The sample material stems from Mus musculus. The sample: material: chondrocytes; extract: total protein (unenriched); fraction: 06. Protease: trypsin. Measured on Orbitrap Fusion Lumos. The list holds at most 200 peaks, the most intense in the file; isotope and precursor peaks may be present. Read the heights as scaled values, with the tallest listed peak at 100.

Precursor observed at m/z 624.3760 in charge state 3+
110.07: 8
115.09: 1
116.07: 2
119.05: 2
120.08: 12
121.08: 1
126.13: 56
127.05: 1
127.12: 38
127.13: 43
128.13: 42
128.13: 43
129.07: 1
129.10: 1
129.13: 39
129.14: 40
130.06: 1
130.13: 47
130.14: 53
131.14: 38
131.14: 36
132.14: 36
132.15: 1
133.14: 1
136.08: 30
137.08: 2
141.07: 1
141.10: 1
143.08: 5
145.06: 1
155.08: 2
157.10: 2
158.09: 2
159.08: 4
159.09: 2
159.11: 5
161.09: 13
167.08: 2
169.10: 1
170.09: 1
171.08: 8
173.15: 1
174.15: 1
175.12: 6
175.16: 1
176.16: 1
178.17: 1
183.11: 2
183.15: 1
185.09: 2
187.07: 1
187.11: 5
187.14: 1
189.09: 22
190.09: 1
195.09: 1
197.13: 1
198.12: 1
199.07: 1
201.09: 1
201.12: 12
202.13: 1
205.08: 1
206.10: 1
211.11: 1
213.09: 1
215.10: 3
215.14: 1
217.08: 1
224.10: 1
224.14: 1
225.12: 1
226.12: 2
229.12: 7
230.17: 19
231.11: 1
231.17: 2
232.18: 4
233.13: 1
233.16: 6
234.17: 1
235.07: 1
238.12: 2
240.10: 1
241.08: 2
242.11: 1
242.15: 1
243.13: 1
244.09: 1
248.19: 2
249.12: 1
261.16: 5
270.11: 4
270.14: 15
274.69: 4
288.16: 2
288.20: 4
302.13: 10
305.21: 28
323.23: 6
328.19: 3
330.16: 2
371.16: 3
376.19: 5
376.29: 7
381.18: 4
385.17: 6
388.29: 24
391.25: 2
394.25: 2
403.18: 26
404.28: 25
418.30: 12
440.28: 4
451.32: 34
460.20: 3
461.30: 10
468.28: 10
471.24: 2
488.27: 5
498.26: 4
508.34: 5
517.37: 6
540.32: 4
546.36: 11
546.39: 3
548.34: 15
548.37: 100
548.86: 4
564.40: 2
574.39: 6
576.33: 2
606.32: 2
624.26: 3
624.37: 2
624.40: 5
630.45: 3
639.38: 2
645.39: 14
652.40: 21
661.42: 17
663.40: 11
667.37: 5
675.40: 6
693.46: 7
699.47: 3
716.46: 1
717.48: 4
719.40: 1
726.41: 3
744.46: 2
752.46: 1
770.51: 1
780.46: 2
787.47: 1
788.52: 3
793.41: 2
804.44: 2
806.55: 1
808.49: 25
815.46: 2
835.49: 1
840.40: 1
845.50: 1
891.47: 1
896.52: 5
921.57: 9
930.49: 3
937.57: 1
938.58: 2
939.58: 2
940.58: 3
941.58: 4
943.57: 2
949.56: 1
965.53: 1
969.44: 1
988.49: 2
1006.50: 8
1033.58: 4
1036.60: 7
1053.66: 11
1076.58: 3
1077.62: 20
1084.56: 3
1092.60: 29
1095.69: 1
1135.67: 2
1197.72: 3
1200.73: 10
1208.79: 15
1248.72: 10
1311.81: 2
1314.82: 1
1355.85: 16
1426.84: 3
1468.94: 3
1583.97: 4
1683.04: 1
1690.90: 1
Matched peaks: immonium F 120.08, immonium F M+1 121.08, tag reporter 126.13, tag reporter 127.12, tag reporter 127.13, tag reporter 128.13, tag reporter 128.13, tag reporter 129.13, tag reporter 129.14, tag reporter 130.13, tag reporter 130.14, tag reporter 131.14, tag reporter 131.14, tag reporter 132.14, tag reporter 132.15, tag reporter 133.14, a2 161.09, b2-H2O 171.08, b2 189.09, b2 M+1 190.09, b3-H2O 270.14, y2²⁺ 274.69, b3 288.16, internal SVD 302.13, intact tag 305.21, internal VDI 328.19, internal DIF 376.19, b4-H2O 385.17, b4 403.18, y1 451.32, b5-H2O 498.26, y2 548.37, prec³⁺ 624.37, y3-H2O 645.39, internal IK[+304.2071]D 661.42, y3 663.40, internal FIK[+304.2071] 693.46, internal IFIK[+304.2071] 806.55, internal FIK[+304.2071]D 808.49, y4 1095.69, y5 1208.79, y6 1355.85, y7 1468.94, y8 1583.97, y9 1683.04
First choice: TSVDIFIK[+304.2071]DPK[+304.2071], 99%
Mods: a TMTpro tag on K8 and a TMTpro tag on K11 | Precursor error: +0.0 ppm | Explained intensity: 60% | Backbone bonds with an ion: 9 of 10 | From protein: CD109 antigen (Cd109, Q8R422) | Taxon: Mus musculus | Observed mass: 1870.106 Da | Residues whose order the peaks leave open: T1-S2